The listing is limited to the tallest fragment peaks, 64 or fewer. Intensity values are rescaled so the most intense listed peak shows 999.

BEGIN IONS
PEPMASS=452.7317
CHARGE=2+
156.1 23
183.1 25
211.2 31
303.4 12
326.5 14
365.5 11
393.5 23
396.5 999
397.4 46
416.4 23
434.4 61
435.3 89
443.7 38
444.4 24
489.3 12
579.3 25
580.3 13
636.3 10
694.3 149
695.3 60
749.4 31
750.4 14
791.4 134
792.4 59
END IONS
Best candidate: LPDYLFH
Estimated confidence: very strong, 99%
Modifications: none; Calculated mass: 903.4491 Da; Error: -0.2 ppm; Share of listed intensity explained: 85%; Backbone bonds with an ion: 5 of 6; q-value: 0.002; Protein match: NAD(P)H-quinone oxidoreductase subunit O (ndhO, P74771); Protein positions: 31-37; Organism: Synechocystis sp.
Assignments:
- 156.1: y1
- 416.4: y3
- 579.3: y4
- 694.3: y5
- 791.4: y6
- 396.5: y6(2+)
- 211.2: b2
- 489.3: b4
- 749.4: b6
- 183.1: a2
- 443.7: precursor-18(2+)
- 580.3: y4+i
- 695.3: y5+i
- 750.4: b6+i
- 792.4: y6+i

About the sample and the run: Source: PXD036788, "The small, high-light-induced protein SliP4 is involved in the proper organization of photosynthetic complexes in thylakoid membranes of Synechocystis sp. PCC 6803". Species of origin: Synechocystis sp. PCC 6803. Protease used: trypsin. The data come from LTQ Orbitrap Velos. Fragment masses are of low resolution, good to about 0.5 m/z.